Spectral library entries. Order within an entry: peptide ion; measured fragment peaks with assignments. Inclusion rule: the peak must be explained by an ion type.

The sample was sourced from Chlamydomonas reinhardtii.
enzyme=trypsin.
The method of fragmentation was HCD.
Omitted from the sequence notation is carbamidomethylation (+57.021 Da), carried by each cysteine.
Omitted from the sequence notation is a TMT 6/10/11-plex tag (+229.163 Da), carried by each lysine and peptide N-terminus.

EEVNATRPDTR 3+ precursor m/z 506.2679
112.087	5	imm. R-17
157.108	2	y1-18
158.092	6	y1-17
173.091	1	AT internal
175.118	14	y1
213.086	3	PD internal
230.169	6	cleaved tag
244.626	2	y4^2
258.155	3	y2-18
259.139	7	y2-17
276.166	100	y2
331.217	3	a1
359.211	7	b1
460.259	3	a2
470.235	2	y4-18
471.217	2	y4-17
488.252	24	b2
515.278	8	b7^2
559.328	2	a3
579.794	2	y10^2
587.322	11	b3
612.313	2	b9-18^2
612.804	2	b9-17^2
621.318	59	b9^2
627.318	2	y5-17
671.837	1	b10^2
673.369	1	a4
701.364	13	b4
728.366	4	y6-17
744.404	1	a5
772.401	5	b5
799.402	2	y7-17
873.444	3	b6
913.444	2	y8-17
1012.515	3	b7-17
Chance of being right: 99%